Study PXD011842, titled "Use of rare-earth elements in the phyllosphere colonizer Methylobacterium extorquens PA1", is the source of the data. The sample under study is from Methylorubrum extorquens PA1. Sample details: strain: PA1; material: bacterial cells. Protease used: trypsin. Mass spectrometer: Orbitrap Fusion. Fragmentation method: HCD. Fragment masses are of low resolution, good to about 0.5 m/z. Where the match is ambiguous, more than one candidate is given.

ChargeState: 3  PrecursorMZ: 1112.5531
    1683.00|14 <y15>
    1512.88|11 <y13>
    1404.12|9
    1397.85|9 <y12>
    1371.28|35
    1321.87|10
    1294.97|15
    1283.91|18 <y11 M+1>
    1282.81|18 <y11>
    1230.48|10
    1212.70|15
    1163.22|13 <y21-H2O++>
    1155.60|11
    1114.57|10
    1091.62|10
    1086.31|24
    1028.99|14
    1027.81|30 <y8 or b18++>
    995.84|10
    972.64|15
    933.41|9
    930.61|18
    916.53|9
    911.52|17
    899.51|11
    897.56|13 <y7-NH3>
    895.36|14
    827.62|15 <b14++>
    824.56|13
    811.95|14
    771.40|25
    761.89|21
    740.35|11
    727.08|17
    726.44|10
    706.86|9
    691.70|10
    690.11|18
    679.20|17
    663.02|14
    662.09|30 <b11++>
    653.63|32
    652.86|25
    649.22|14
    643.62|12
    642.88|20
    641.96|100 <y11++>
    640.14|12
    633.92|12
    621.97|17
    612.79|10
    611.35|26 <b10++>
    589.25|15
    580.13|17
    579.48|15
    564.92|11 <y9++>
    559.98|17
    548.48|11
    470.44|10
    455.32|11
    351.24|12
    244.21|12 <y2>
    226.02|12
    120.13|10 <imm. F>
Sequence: M[Oxidation]YIHTSFPNNTFALGLDDPGTILWQDKPK 0.90
Molecular formula: C153H227N37O45S | From protein: Methanol dehydrogenase, alpha subunit (mxaF, A0A1P8QPB7) | Organism: Methylorubrum extorquens | Observed mass: 3334.637 Da | Residues whose order the peaks leave open: M1-N10, F12-L14, G15-L16, P19-G20, T21-K27, P28-K29